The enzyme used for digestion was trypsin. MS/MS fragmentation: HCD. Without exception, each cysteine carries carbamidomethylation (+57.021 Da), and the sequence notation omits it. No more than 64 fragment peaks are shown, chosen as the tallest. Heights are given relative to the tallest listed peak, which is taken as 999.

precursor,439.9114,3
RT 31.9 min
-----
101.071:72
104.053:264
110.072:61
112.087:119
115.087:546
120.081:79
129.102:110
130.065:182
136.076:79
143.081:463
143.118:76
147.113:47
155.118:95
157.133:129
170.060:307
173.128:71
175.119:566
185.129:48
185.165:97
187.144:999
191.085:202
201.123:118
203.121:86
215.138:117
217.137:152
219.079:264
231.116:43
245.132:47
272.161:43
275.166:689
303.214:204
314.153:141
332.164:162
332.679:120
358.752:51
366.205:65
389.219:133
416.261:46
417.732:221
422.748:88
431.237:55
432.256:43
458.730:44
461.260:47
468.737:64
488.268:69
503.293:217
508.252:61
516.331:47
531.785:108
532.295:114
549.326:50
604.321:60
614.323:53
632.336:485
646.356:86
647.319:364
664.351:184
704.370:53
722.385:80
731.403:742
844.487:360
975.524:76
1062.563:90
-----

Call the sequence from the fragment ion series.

Charge 3+ and m/z 439.9114 put the neutral mass of the precursor at 1316.712 Da.

Take water plus a proton (19.018) as the start and read the y series from the C-terminus:
y1 175.119: +156.101 = R
y2 303.214: +128.095 = K
y3 432.256: +129.042 = E
y4 503.293: +71.037 = A
y5 632.336: +129.043 = a mass that would fit E
y6 731.403: +99.067 = V
y7 844.487: +113.084 = L/I
y8 975.524: +131.037 = M
y9 1062.563: +87.039 = S
From the final y ion to the whole peptide (MH+): 255.16 = possibly R + V

Combined: [255.16]SMLV[129.043]AEKR. These steps give only the mass of each gap. L = Leu or Ile.

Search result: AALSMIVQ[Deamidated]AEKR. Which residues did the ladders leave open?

The gap of 255.16 is AAL, calculated 255.158.
The gap of 129.043 is Q[Deamidated], calculated 129.043.
Peptide mass: 1316.712 Da (calculated).

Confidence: 99%
Fragment ions: y1 at 175.119 | y2 at 303.214 | y3 at 432.256 | y4 at 503.293 | y5 at 632.336 | y6 at 731.403 | y6(2+) at 366.205 | y7 at 844.487 | y7(2+) at 422.748 | y8 at 975.524 | y8(2+) at 488.268 | y9 at 1062.563 | y9(2+) at 531.785 | b2 at 143.081 | y5-H2O at 614.323 | a2 at 115.087 | internal-AL-CO at 157.133 | internal-LS-CO at 173.128 | internal-AL at 185.129 | internal-SM-CO at 191.085 | internal-LS at 201.123 | internal-MI-CO at 217.137 | internal-SM at 219.079 | internal-MI at 245.132 | internal-ALS at 272.161 | internal-LSM-H2O at 314.153 | internal-LSM at 332.164 | imm M at 104.053 | imm R-NH3 at 112.087